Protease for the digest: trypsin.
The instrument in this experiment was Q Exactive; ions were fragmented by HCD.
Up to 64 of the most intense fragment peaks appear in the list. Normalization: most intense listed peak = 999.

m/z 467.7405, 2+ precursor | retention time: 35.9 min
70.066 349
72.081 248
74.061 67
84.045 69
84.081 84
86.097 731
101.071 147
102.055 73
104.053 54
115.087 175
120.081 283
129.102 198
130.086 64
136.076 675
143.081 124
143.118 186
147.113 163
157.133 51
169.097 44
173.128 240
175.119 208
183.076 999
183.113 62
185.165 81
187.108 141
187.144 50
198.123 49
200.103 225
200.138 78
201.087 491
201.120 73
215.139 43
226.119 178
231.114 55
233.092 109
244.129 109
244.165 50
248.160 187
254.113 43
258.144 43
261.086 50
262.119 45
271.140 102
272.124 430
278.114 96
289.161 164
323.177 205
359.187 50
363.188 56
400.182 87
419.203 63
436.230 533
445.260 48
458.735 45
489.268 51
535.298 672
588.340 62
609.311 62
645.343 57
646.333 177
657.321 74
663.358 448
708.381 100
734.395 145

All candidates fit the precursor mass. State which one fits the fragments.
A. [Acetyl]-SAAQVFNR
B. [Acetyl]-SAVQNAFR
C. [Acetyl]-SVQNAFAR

Candidate A. Count the b and y ions that match: 9 for A, 3 for B and 1 for C.

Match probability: 0.99
Peaks accounted for:
y1: 175.12
y2: 289.16
y3: 436.23
y4: 535.30
y5: 663.36
y6: 734.40
b2: 201.09
b3: 272.12
b4: 400.18
y3-NH3: 419.20
y5-NH3: 646.33
y6-NH3^2+: 359.19
b2-H2O: 183.08
b3-H2O: 254.11
a1: 102.06
a3: 244.13
parent-H2O^2+: 458.74
int. AA-CO: 115.09
int. AA: 143.08
int. AQ: 200.10
int. FN: 262.12
int. AAQ: 271.14
immonium V: 72.08
immonium Q-NH3: 84.05
immonium Q: 101.07
immonium F: 120.08